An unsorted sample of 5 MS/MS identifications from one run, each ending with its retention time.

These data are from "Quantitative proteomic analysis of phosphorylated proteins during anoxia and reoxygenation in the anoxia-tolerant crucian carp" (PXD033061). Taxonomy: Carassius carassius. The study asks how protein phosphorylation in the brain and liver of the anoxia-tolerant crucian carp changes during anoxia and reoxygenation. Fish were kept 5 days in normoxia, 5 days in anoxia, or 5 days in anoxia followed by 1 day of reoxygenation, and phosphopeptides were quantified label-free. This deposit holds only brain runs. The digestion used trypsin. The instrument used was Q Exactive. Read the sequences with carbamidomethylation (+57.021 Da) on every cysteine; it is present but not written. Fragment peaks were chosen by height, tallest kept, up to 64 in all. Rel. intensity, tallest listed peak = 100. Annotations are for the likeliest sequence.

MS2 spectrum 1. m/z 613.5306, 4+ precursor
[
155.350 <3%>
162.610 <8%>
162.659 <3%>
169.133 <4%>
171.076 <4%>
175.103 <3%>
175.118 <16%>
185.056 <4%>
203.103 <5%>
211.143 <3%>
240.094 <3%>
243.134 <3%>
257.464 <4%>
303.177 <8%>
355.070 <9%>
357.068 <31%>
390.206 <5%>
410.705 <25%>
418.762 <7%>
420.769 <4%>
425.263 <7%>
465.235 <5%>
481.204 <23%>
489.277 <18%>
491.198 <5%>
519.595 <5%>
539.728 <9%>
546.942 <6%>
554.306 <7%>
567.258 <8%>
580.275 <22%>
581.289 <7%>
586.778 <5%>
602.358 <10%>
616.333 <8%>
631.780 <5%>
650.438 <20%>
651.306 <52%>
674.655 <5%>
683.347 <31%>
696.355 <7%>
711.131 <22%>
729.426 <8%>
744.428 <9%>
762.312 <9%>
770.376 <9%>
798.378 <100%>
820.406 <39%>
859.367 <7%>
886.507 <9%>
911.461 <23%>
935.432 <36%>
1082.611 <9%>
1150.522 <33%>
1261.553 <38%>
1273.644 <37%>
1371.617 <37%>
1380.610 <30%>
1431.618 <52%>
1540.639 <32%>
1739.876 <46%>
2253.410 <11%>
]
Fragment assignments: 175.118 = y1 +R, 425.263 = y3 +HI, 554.306 = y4 +E, 683.347 = y5 +E, 820.406 = y6 +H, 410.705 = y6^2, 935.432 = y7 +N[Deamidated], 1150.522 = y9 +NT, 1380.610 = y11 +TE, 1540.639 = y12 +C, 481.204 = b4, 580.275 = b5 +V, 651.306 = b6 +A, 798.378 = b7 +F, 911.461 = b8 +I, 586.778 = b10^2 +CT, 567.258 = y9-17^2, 1261.553 = y10-18, 631.780 = y10-17^2, 762.312 = y12-17^2
Sequence: DDIHVAFICTENTN[Deamidated]HEEHIR - 95%
Eluted at 63.1 min

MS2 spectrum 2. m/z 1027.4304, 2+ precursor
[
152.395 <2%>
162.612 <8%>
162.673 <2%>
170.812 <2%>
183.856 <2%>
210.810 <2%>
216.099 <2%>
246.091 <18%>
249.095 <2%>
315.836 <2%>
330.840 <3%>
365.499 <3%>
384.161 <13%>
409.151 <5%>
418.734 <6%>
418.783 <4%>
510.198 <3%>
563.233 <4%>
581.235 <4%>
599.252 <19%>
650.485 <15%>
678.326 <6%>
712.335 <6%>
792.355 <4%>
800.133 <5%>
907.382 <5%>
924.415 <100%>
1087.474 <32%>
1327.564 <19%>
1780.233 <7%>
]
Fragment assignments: 384.161 = y3 +HNN, 599.252 = y5 +SQ, 712.335 = y6 +L, 924.415 = y8 +PD, 1087.474 = y9 +Y, 246.091 = b2 +MN, 409.151 = b3 +Y, 510.198 = b4 +T, 581.235 = b5 +A, 907.382 = y8-17, 1327.564 = y11-17, 563.233 = b5-18, 216.099 = int(SQ)
Sequence: MNYTAEQEYPDLSQHNN - 99%
Eluted at 65.7 min

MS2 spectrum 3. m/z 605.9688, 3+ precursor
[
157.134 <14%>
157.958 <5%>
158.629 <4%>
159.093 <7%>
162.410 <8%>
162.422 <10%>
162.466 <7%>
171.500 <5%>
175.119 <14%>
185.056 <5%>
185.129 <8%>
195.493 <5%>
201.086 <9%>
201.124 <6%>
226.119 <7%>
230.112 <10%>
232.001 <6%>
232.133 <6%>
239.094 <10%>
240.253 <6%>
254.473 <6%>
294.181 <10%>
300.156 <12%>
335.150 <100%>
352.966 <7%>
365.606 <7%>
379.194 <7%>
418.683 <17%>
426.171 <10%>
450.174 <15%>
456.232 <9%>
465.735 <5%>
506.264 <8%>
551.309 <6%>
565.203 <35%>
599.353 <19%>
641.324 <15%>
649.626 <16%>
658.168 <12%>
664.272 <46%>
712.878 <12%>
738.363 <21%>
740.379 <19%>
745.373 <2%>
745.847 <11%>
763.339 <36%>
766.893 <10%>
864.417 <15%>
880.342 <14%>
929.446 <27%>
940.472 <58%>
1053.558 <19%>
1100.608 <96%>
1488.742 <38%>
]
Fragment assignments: 175.119 = y1 +R, 335.150 = y2 +C, 450.174 = y3 +N[Deamidated], 565.203 = y4 +D, 664.272 = y5 +V, 763.339 = y6 +V, 641.324 = b6, 940.472 = b9 +VAE, 1053.558 = b10 +L, 226.119 = b2-17, 201.086 = int(AE), 300.156 = int(AEV)
Sequence: NKTPAEVAELVVDN[Deamidated]CR - 99%
Eluted at 74.9 min

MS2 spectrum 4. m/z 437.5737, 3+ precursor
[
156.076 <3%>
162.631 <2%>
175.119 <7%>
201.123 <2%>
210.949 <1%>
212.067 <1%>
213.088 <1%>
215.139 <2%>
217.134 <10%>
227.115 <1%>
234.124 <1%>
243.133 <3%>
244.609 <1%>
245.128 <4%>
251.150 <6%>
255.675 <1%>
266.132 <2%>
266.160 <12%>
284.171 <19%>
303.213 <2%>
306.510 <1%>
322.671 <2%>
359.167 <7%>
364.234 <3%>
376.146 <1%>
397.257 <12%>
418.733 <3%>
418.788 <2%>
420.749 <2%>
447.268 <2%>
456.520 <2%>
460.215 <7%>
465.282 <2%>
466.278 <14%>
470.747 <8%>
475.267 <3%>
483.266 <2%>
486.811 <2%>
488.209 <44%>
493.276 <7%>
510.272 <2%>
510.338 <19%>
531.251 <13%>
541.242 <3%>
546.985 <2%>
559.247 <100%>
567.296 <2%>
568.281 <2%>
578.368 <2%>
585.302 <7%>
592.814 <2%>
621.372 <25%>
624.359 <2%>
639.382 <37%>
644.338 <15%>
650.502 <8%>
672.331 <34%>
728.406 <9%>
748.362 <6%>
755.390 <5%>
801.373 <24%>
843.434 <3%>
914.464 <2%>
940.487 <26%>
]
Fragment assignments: 284.171 = y2 +HK, 397.257 = y3 +I, 510.338 = y4 +L, 255.675 = y4^2, 639.382 = y5 +Q[Deamidated], 359.167 = b3 +SRD, 488.209 = b4 +E, 244.609 = b4^2, 559.247 = b5 +A, 672.331 = b6 +L, 801.373 = b7 +Q[Deamidated], 914.464 = b8 +L, 266.160 = y2-18, 227.115 = b2-17, 541.242 = b5-18, 460.215 = a4, 531.251 = a5, 644.338 = a6, 215.139 = int(LQ[Deamidated]-28), 243.133 = int(LQ[Deamidated]), 251.150 = int(IH), 364.234 = int(LIH), 493.276 = int(Q[Deamidated]LIH)
Sequence: SRDEALQ[Deamidated]LIHK - 99%
Eluted at 32.0 min

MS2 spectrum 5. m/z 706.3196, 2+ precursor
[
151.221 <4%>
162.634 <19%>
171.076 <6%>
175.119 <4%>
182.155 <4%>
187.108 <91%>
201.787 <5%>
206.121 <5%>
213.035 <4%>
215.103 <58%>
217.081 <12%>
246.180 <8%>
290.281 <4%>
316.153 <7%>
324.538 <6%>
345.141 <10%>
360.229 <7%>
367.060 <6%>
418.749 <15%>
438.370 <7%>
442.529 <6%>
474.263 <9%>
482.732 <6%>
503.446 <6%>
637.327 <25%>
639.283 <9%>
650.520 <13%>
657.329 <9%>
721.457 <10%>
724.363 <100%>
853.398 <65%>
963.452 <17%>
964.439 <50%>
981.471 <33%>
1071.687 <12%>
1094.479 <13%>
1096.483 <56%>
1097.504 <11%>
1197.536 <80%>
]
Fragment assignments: 246.180 = y2 +VK, 360.229 = y3 +N, 474.263 = y4 +N, 637.327 = y5 +Y, 724.363 = y6 +S, 853.398 = y7 +E, 981.471 = y8 +Q, 1096.483 = y9 +D, 1197.536 = y10 +T, 215.103 = b2 +DV, 316.153 = b3 +T, 963.452 = y8-18, 964.439 = y8-17, 482.732 = y8-17^2, 187.108 = a2, 217.081 = int(TD), 345.141 = int(TDQ)
Sequence: DVTDQESYNNVK - 99%
Eluted at 29.3 min